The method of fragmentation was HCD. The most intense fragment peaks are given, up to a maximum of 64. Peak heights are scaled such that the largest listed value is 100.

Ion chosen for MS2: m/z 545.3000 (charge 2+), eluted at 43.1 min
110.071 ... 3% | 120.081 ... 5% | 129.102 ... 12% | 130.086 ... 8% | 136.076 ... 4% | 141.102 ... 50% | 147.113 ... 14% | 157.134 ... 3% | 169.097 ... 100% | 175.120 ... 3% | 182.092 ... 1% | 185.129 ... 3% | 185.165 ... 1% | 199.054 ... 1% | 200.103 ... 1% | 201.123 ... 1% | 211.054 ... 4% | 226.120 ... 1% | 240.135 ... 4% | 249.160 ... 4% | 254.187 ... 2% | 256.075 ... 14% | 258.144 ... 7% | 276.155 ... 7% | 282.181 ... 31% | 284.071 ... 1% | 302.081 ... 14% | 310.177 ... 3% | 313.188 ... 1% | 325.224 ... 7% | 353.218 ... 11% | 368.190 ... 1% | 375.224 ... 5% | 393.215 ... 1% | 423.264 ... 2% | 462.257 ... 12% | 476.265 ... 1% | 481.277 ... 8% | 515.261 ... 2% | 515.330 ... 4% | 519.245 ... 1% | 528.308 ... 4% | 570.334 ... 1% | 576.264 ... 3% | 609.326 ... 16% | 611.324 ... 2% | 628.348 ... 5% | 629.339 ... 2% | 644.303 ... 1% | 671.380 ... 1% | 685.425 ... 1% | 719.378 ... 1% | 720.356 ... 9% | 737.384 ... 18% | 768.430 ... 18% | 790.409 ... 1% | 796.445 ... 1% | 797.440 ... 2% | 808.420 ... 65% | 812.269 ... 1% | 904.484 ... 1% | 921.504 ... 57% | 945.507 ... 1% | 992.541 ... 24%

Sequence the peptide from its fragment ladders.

The precursor at m/z 545.3000, charge 2+, has a neutral mass of 1088.585 Da.

y ions in order from the C-terminus, measured from water plus a proton (19.018):
y1 147.113: +128.095 = K
y2 276.155: +129.042 = tentatively E
y3 375.224: +99.069 = V
y4 462.257: +87.033 = S
y5 609.326: +147.069 = F
y6 737.384: +128.058 = Q
y7 808.420: +71.036 = A
y8 921.504: +113.084 = L/I
y9 992.541: +71.037 = A
MH+ exceeds the last y ion by 97.05, corresponding to P

b-ion ladder, read starting at the N-terminus, from a single proton (1.007):
b2 169.097: +168.090 = maybe A + P; order not shown
b3 282.181: +113.084 = L/I
b4 353.218: +71.037 = A
b5 481.277: +128.059 = Q
b6 628.348: +147.071 = F

That gives PALAQFSV[129.042]K; these steps do not settle the rest. Read L as L or I.

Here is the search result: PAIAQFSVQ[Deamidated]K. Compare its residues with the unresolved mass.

The gap of 129.042 is Q[Deamidated], calculated 129.043.
Calculated mass 1088.587 Da; observed 1088.585 Da.

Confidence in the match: secure, 99%
Explained peaks:
120.081  Imm-F
129.102  y1-18
130.086  y1-17
141.102  a2
147.113  y1
157.134  internal AI-28
169.097  b2
185.129  internal AI
200.103  internal AQ
254.187  a3
258.144  y2-18
276.155  y2
282.181  b3
313.188  internal IAQ
325.224  a4
353.218  b4
375.224  y3
462.257  y4
481.277  b5
609.326  y5
611.324  b6-17
628.348  b6
719.378  y6-18
720.356  y6-17
737.384  y6
790.409  y7-18
808.420  y7
904.484  y8-17
921.504  y8
992.541  y9